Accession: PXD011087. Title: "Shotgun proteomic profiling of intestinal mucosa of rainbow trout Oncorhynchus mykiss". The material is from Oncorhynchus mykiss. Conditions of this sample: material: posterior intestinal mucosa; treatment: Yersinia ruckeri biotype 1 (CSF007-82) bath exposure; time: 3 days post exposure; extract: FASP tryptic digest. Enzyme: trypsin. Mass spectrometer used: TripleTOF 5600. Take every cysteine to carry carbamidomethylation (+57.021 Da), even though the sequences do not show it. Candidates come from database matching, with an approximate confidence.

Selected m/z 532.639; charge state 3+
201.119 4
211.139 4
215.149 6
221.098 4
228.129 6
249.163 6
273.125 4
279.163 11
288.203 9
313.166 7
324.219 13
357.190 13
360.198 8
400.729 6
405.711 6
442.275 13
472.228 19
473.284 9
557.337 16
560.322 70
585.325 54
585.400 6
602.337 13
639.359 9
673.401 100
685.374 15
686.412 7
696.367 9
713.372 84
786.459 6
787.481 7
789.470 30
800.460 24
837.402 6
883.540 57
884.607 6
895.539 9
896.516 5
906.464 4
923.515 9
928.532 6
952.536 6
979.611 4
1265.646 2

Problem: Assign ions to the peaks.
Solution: 288.203 -> y2; 357.190 -> b5++; 405.711 -> b6++; 442.275 -> y8++; 472.228 -> b3; 473.284 -> y4; 560.322 -> y5; 585.325 -> b4; 673.401 -> y6; 713.372 -> b5; 883.540 -> y8; 923.515 -> b7

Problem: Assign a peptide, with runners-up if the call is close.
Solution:
#1 REWLQPLLSGQIR (prob. 99%)

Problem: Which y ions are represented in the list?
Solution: y2, y4, y5, y6 and y8.